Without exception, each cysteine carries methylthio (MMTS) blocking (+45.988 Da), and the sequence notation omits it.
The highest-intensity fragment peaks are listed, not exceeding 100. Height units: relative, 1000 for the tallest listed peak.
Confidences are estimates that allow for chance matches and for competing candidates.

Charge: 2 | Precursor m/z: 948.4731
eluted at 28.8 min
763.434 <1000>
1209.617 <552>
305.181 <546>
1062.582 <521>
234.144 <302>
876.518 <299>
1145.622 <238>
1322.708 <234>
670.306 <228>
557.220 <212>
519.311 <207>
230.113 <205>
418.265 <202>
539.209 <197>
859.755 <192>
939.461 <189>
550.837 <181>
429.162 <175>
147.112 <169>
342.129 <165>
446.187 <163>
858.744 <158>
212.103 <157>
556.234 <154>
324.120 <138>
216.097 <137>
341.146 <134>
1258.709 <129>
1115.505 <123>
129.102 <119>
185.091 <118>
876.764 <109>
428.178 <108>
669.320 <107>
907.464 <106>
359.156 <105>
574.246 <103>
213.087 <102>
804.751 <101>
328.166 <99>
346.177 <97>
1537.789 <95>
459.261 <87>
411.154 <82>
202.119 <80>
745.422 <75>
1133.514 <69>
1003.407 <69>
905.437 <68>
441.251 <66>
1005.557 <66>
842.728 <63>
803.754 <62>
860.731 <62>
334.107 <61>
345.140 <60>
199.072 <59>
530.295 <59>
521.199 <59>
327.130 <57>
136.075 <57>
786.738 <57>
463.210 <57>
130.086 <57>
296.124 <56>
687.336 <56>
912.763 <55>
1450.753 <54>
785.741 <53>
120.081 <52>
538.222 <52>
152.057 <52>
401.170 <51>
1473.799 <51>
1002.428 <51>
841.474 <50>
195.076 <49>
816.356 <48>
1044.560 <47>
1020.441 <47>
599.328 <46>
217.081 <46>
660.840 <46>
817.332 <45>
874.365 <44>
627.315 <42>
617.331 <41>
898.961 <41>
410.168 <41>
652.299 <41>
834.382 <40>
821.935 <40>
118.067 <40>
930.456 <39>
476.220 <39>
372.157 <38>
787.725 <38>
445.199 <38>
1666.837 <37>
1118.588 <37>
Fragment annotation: F immonium at 120.081, y(1)-H2O at 129.102, y(1)-NH3 at 130.086, y(1) at 147.112, internal-ES-H2O at 199.072, a(2) at 202.119, b(2)-H2O at 212.103, b(2)-NH3 at 213.087, internal-SQ at 216.097, internal-ES at 217.081, b(2) at 230.113, y(2) at 234.144, y(3) at 305.181, internal-ESQ-H2O at 327.130, internal-PFT-H2O at 328.166, internal-M(+15.99)GE at 334.107, b(3)-H2O at 341.146, b(3)-NH3 at 342.129, internal-ESQ at 345.140, internal-PFT at 346.177, b(3) at 359.156, y(4) at 418.265, b(4)-H2O at 428.178, b(4)-NH3 at 429.162, b(4) at 446.187, internal-LPFT at 459.261, internal-SQIM(+15.99) at 476.220, y(5) at 519.311, internal-PFTIA at 530.295, b(5)-H2O at 556.234, b(5)-NH3 at 557.220, b(5) at 574.246, internal-PFTIAS at 617.331, b(6)-H2O at 669.320, b(6)-NH3 at 670.306, b(6) at 687.336, y(7)-H2O at 745.422, y(7) at 763.434, b(7)-H2O at 816.356, b(7)-NH3 at 817.332, b(8)-NH3 at 874.365, y(8) at 876.518, p-H2O²⁺ at 939.461, b(9)-H2O at 1002.428, b(9)-NH3 at 1003.407, y(9) at 1005.557, y(10)-H2O at 1044.560, y(10) at 1062.582, b(10)-H2O at 1115.505, b(10) at 1133.514, y(11)-CH4SO at 1145.622, y(11) at 1209.617, y(12)-CH4SO at 1258.709, y(12) at 1322.708, y(13) at 1450.753, y(14)-CH4SO at 1473.799, y(14) at 1537.789, y(15) at 1666.837
Matches:
#1 QTESQIM(+15.99)GELPFTIASK (99%)
Mods: oxidation on M7
Calculated mass: 1894.9346 Da
Backbone bonds with an ion: 14 of 16
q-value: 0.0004
From protein: LINE-1 retrotransposable element ORF2 protein (O00370)
Position in protein: 748-764
Measured neutral mass: 1894.932 Da
Residues whose order the peaks leave open: Q1-T2, P11-F12

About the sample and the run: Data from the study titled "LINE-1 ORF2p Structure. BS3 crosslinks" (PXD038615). The sample analysed here came from Homo sapiens. Purified recombinant human LINE-1 ORF2p was cross-linked with the reagent BS3 to obtain distance restraints for structural modelling. Full-length ORF2p was cross-linked at different BS3 amounts or times. Experimental condition: material: purified full-length ORF2p protein; treatment: BS3 cross-linker. Enzyme used for proteolysis: trypsin. Mass spectrometer: Orbitrap Exploris 480. Fragmentation method: HCD.